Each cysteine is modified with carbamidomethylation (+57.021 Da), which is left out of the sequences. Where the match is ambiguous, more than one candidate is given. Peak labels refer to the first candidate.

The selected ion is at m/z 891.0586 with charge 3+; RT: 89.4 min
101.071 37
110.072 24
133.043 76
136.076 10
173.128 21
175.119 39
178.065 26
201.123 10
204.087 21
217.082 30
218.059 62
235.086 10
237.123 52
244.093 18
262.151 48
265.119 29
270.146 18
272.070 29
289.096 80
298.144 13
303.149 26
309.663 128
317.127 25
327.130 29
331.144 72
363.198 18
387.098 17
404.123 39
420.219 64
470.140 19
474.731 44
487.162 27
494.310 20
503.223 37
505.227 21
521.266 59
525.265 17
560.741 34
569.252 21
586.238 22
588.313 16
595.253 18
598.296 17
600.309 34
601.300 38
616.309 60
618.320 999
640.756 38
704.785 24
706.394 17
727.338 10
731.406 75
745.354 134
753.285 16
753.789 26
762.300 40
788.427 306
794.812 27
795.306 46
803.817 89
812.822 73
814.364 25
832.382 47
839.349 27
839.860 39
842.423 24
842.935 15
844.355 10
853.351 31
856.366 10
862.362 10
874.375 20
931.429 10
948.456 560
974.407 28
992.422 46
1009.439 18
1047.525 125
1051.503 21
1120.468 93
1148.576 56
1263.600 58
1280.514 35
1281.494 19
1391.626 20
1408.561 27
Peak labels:
ion	m/z
Q immonium	101.07
H immonium	110.07
C(cam) immonium	133.04
Y immonium	136.08
internal TV-CO	173.13
y1	175.12
internal TV	201.12
internal ES	217.08
internal CG	218.06
a2	237.12
internal QD	244.09
y2	262.15
b2	265.12
internal CQ	289.10
y6(2+)	309.66
internal VCG	317.13
internal CGL	331.14
y3	363.20
internal CQD	404.12
y4	420.22
y9(2+)	474.73
b4	503.22
y5	521.27
b9(2+)	560.74
a5	588.31
b5-H2O	598.30
y6-H2O	600.31
y6-NH3	601.30
b5	616.31
y6	618.32
b10(2+)	640.76
b11(2+)	704.79
b6-H2O	727.34
y7	731.41
b6	745.35
b12-H2O(2+)	753.29
b12-NH3(2+)	753.79
b12(2+)	762.30
y8	788.43
b13-H2O(2+)	803.82
b13(2+)	812.82
b7-H2O	814.36
b7	832.38
b14-H2O(2+)	853.35
b14(2+)	862.36
y9-NH3	931.43
y9	948.46
b8-H2O	974.41
b8	992.42
y10	1047.53
b9	1120.47
y11	1148.58
y12	1263.60
b10	1280.51
b11	1408.56
Best match: TYTHIESCQCQDTVCGLPTGTSR, probability 99%
PTMs: only the fixed ones
Precursor mass error: +2.5 ppm
Explained intensity: 86%
Bonds covered: 20 of 22
Organism: Homo sapiens
Neutral mass: 2670.154 Da
Stretches of unproven order: T1-Y2, T3-H4

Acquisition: Taxon: Homo sapiens. Experimental condition: material: colorectal tissue, microdissected cells (FFPE); clinical group: adenoma. Fragmented using HCD.